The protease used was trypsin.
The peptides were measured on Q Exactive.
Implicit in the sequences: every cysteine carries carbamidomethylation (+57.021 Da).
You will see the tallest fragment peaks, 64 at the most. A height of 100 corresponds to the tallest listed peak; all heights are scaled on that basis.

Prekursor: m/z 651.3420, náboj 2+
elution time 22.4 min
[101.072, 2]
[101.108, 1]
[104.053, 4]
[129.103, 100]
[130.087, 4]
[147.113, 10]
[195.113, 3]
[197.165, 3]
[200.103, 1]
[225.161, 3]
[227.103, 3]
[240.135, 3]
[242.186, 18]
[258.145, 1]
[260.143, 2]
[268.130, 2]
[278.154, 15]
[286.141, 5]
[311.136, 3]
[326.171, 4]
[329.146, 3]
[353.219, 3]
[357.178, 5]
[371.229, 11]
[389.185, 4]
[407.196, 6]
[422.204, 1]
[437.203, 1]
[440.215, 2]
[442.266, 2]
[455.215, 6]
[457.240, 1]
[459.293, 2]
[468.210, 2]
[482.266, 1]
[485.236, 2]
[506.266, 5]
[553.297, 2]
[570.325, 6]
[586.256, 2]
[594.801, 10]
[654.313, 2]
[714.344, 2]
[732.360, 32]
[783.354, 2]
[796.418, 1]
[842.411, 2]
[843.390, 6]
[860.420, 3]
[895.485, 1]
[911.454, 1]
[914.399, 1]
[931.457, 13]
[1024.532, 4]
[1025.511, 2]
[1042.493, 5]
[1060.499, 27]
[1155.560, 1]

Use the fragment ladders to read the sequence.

The precursor at m/z 651.3420, charge 2+, has a neutral mass of 1300.669 Da.

y-ion ladder, read starting at the C-terminus, from H2O plus a proton (19.018):
y1 147.113: +128.095 = K
y2 278.154: +131.041 = M
y3 407.196: +129.042 = E
y4 506.266: +99.070 = V
y6 732.360: +226.094 = a gap consistent with E + P
y7 860.420: +128.060 = Q
y8 931.457: +71.037 = A
y9 1060.499: +129.042 = E
What remains between the final y ion and the whole peptide (MH+)? 241.18 = a gap consistent with K + L/I

b series, read from the N-terminus, beginning at a proton (1.007):
b2 242.186: +241.179 = a gap consistent with K + L/I
b3 371.229: +129.043 = E
b4 442.266: +71.037 = A
b5 570.325: +128.059 = Q
b7 796.418: +226.093 = a gap consistent with E + P
b8 895.485: +99.067 = V
b9 1024.532: +129.047 = E
MH+ - H2O - last b ion: 259.13 = a gap consistent with K + M

What the steps support is [gap 241.179]EAQ[gap 226.093]VEMK; they leave the rest open.

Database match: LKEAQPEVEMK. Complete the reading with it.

Gap 241.179 -> LK (241.179)
Gap 226.093 -> PE (226.095)
Total: 1300.670 Da calculated, 1300.669 Da from the precursor.

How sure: high
Marked peaks:
- y1-H2O, 129.103
- y6, 732.360
- y9, 1060.499
- b2, 242.186
- y2, 278.154
- y8, 931.457
- b3, 371.229
- y10++, 594.801
- y1, 147.113
- int PEVE, 455.215
- y7-NH3, 843.390
- y3, 407.196
- b5, 570.325
- y4, 506.266
- y9-H2O, 1042.493
- int PEV, 326.171
- y3-H2O, 389.185
- b9, 1024.532
- y1-NH3, 130.087
- imm M, 104.053
- b3-H2O, 353.219
- int PE, 227.103
- int EAQ, 329.146
- int EAQ-H2O, 311.136
- int KE-H2O, 240.135
- b2-NH3, 225.161
- y7, 860.420
- int PEVEM, 586.256
- imm Q, 101.072
- b4, 442.266
- y6-H2O, 714.344
- y2-H2O, 260.143
- b5-NH3, 553.297
- y7-H2O, 842.411
- int KEAQ, 457.240
- b8, 895.485
- int AQ, 200.103
- b7, 796.418
- imm K, 101.108
- y7-NH3++, 422.204
- int KE, 258.145